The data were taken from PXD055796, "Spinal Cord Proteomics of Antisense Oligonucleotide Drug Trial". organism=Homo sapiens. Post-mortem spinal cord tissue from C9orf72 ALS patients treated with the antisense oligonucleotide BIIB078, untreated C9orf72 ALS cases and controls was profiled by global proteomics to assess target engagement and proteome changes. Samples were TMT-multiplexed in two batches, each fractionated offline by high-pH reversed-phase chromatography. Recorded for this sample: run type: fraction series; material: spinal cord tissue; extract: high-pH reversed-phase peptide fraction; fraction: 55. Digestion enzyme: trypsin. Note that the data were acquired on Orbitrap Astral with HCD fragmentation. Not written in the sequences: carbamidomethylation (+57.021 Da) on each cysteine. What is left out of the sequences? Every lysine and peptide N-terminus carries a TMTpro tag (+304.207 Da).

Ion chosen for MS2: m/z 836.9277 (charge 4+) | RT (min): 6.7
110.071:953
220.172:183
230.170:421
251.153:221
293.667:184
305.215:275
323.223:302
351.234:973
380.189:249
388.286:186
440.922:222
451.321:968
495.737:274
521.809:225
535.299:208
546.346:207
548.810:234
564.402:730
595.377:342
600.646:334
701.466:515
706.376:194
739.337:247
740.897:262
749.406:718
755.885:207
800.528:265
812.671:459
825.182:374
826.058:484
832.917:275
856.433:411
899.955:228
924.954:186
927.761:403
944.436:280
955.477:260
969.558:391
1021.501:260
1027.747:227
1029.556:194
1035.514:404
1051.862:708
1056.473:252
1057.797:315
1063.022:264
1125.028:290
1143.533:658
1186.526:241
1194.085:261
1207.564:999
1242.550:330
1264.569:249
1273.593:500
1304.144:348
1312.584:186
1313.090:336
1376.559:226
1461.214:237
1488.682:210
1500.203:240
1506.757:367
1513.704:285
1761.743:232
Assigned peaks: 451.321 [y1] | 564.402 [y2] | 701.466 [y3] | 351.234 [y3²⁺] | 800.528 [y4] | 856.433 [y16³⁺] | 535.299 [b2] | 749.406 [b8²⁺] | 1021.501 [b12²⁺] | 1143.533 [b14²⁺] | 1207.564 [b15²⁺] | 927.761 [b18³⁺] | 521.809 [y6-NH3²⁺] | 1461.214 [y19-H2O²⁺] | 740.897 [b8-NH3²⁺] | 955.477 [b11-NH3²⁺] | 1264.569 [b16-NH3²⁺] | 110.071 [imm. H] | 305.215 [intact tag]
Ranked matches:
* TEQDETGKWNEDEDQMVHLK [confident]
Precursor error: +0.1 ppm; Matched intensity: 42%; Bond coverage: 10 of 19; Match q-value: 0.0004; From protein: Dihydropyrimidine dehydrogenase [NADP(+)] (DPYD, Q12882); Protein positions: 411-430; Protein's organism: Homo sapiens; Measured neutral mass: 3343.682 Da; Order taken from the database: T1-E2, Q3-D4, E5-K8, W9-D12, E13-D14